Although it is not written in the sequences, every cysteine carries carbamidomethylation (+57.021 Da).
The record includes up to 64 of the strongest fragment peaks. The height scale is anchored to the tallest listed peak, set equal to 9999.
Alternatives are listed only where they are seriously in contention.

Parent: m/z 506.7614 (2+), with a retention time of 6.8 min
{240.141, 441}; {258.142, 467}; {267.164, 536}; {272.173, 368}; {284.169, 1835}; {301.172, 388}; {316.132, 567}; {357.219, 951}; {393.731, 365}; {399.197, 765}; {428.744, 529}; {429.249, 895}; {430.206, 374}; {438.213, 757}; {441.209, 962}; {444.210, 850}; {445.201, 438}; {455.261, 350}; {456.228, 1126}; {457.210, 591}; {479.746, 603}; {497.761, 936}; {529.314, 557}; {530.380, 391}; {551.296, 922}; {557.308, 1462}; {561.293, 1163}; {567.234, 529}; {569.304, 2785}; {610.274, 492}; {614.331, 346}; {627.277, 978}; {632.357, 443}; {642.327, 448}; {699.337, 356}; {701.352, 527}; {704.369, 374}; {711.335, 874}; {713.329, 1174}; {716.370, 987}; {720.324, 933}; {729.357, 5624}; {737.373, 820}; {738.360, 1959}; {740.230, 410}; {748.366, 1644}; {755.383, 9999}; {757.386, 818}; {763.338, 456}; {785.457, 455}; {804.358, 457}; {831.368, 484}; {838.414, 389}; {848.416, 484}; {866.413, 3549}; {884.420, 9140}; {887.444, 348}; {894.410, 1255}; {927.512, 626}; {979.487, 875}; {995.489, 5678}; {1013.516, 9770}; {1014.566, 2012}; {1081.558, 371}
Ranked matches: {"KEWLGDHK": 0.99}
Bond coverage: 7 of 7
Peaks accounted for:
{240.141, 441} (?); {258.142, 467} (b2); {267.164, 536} (?); {272.173, 368} (?); {284.169, 1835} (y2); {301.172, 388} (?); {316.132, 567} (?); {357.219, 951} (?); {393.731, 365} (?); {399.197, 765} (y3); {428.744, 529} (?); {429.249, 895} (?); {430.206, 374} (?); {438.213, 757} (y4-H2O); {441.209, 962} (?); {444.210, 850} (?); {445.201, 438} (?); {455.261, 350} (?); {456.228, 1126} (y4); {457.210, 591} (?); {479.746, 603} (?); {497.761, 936} (prec-H2O++); {529.314, 557} (a4); {530.380, 391} (?); {551.296, 922} (y5-H2O); {557.308, 1462} (b4); {561.293, 1163} (?); {567.234, 529} (?); {569.304, 2785} (y5); {610.274, 492} (?); {614.331, 346} (b5); {627.277, 978} (?); {632.357, 443} (?); {642.327, 448} (?); {699.337, 356} (?); {701.352, 527} (?); {704.369, 374} (?); {711.335, 874} (b6-H2O); {713.329, 1174} (?); {716.370, 987} (?); {720.324, 933} (?); {729.357, 5624} (b6); {737.373, 820} (y6-H2O); {738.360, 1959} (y6-NH3); {740.230, 410} (?); {748.366, 1644} (?); {755.383, 9999} (y6); {757.386, 818} (?); {763.338, 456} (?); {785.457, 455} (?); {804.358, 457} (?); {831.368, 484} (?); {838.414, 389} (?); {848.416, 484} (b7-H2O); {866.413, 3549} (b7); {884.420, 9140} (y7); {887.444, 348} (?); {894.410, 1255} (?); {927.512, 626} (?); {979.487, 875} (?); {995.489, 5678} (?); {1013.516, 9770} (?); {1014.566, 2012} (?); {1081.558, 371} (?)

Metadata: Cleaved with trypsin. The mass spectrometer was timsTOF Pro.